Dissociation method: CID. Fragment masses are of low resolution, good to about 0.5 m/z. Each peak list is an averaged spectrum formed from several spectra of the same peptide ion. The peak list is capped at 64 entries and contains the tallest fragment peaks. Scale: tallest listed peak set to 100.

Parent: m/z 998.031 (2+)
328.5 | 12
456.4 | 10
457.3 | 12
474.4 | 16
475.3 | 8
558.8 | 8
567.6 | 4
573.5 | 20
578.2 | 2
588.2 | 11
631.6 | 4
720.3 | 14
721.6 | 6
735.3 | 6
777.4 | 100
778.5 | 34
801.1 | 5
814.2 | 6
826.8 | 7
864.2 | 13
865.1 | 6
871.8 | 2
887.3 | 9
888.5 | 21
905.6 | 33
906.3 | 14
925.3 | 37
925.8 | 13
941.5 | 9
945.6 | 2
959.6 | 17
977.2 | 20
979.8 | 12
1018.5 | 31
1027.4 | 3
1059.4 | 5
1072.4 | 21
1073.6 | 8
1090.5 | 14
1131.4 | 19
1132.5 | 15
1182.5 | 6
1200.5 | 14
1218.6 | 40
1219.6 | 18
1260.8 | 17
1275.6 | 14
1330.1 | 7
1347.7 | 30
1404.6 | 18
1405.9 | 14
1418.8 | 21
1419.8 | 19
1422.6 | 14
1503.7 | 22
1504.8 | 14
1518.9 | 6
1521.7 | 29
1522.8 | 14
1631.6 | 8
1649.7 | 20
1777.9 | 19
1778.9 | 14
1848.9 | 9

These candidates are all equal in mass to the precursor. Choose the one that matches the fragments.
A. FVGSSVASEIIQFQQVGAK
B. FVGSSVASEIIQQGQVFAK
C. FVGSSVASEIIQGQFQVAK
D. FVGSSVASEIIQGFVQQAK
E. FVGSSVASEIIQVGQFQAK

Selected: D, FVGSSVASEIIQGFVQQAK.

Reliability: 0.99
Peak annotations:
y7	777.4
b12	1218.6
y7 isotope	778.5
y8	905.6
y9	1018.5
y12	1347.7
b15	1521.7
b15-H2O	1503.7
y8-NH3	888.5
b11-H2O	1072.4
y13	1418.8
y5	573.5
b16	1649.7
b17	1777.9
y10	1131.4
y13 isotope	1419.8
b12 isotope	1219.6
b14-H2O	1404.6
b10-H2O	959.6
y11	1260.8
y4	474.4
y10 isotope	1132.5
b15 isotope	1522.8
y6	720.3
b13	1275.6
b12-H2O	1200.5
b11	1090.5
b14	1422.6
b17 isotope	1778.9
b9	864.2
y4-NH3	457.3
y8-H2O	887.3
b18	1848.9
b11-H2O isotope	1073.6
b8	735.3
b9 isotope	865.1